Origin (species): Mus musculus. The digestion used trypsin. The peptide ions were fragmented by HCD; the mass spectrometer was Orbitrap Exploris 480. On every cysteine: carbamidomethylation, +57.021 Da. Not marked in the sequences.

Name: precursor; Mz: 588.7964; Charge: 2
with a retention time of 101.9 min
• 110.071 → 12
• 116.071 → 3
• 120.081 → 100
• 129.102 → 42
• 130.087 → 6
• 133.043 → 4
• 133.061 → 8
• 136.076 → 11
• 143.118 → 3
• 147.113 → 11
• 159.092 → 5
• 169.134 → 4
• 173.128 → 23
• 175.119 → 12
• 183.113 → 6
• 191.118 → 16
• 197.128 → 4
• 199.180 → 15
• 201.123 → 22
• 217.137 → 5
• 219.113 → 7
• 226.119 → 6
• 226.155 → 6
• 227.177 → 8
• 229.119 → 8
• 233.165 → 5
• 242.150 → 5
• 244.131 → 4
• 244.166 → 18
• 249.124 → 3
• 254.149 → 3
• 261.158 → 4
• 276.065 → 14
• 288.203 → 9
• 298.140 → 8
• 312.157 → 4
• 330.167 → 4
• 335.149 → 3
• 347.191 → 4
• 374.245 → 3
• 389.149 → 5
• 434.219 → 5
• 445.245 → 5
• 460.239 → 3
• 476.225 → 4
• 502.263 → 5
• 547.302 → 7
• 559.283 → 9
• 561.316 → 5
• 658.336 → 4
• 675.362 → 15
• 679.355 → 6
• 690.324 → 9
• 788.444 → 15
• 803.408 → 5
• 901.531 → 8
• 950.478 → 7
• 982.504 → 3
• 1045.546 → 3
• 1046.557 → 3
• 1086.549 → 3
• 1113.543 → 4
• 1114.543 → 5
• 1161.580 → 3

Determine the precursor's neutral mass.
Neutral mass = 2 × (m/z − 1.00728) = 1175.578 Da.

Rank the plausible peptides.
{"DCLLQIVCR": "99%"}

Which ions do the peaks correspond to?
788.444 [y6], 675.362 [y5], 276.065 [b2], 175.119 [y1], 901.531 [y7], 547.302 [y4], 434.219 [y3], 389.149 [b3], 133.043 [C(cam) immonium], 658.336 [y5-NH3], 335.149 [y2]

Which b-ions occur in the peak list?
b2 and b3.

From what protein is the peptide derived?
Pleckstrin homology domain-containing family B member 2 (Plekhb2, Q9QZC7), residues 74 to 82.

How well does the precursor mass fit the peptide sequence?
We calculate m/z 588.7968, so the error is -0.7 ppm.